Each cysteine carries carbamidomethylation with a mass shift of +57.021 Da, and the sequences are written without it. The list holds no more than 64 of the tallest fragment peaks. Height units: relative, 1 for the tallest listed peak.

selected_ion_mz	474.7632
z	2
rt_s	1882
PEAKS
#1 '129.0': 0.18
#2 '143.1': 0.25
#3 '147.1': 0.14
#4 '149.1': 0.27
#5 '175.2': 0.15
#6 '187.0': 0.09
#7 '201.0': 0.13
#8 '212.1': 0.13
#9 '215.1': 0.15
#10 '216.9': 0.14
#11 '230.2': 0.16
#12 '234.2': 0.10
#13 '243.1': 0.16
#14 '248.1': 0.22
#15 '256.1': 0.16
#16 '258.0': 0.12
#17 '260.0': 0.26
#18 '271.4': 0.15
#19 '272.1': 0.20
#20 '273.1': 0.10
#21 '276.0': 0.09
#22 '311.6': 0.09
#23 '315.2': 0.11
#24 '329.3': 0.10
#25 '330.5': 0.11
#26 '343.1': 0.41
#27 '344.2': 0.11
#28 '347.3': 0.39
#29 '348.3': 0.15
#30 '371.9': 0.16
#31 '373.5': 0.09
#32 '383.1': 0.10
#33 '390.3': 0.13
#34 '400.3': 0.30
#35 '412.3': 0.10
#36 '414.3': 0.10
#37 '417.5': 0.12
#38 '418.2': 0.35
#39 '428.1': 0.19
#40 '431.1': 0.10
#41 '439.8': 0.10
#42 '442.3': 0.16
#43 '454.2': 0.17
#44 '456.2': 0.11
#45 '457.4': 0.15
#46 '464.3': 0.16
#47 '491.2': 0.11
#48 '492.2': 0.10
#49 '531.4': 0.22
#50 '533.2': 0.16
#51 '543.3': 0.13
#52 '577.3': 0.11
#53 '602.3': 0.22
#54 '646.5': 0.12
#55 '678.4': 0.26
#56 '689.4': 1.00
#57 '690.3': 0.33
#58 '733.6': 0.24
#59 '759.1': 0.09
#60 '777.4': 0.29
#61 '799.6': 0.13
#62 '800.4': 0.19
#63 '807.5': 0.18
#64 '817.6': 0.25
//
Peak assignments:
ion	m/z
y1-H2O	129.0
y1	147.1
y2-H2O	230.2
b2-NH3	243.1
y2	248.1
b2	260.0
y3	347.3
y4	418.2
y5 or b5	531.4
b6 or y6	602.3
y7	689.4
y7 iso1	690.3
y8	817.6
Leading candidate: MQSALAVTK (very strong)
Mods: none; Elemental formula: C40H73N11O13S; Bond coverage: 6 of 8; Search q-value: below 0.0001; Order not shown by the fragments: S3-L5

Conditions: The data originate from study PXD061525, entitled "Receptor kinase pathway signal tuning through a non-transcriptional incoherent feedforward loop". Source species: Arabidopsis thaliana. The study asks how CLE45 peptide signalling through the receptor kinase BAM3 regulates its downstream effector MAKR5 in Arabidopsis vascular development. MAKR5-GFP was immunoprecipitated from wild-type or bam3-2 backgrounds after mock or CLE45 treatment in three experiments (roots, seedlings, VISUAL-assay cotyledons). Interactors and MAKR5 phosphorylation were analysed by LC-MS/MS. Sample details: treatment: CLE45 peptide; material: roots; dose: 20 nM; time: 3 h treatment; extract: anti-GFP immunoprecipitate, gel lane 15-250 kDa. The protein sample was treated with trypsin for digestion. The spectra were recorded on Orbitrap Fusion. Fragment masses are of low resolution, good to about 0.5 m/z.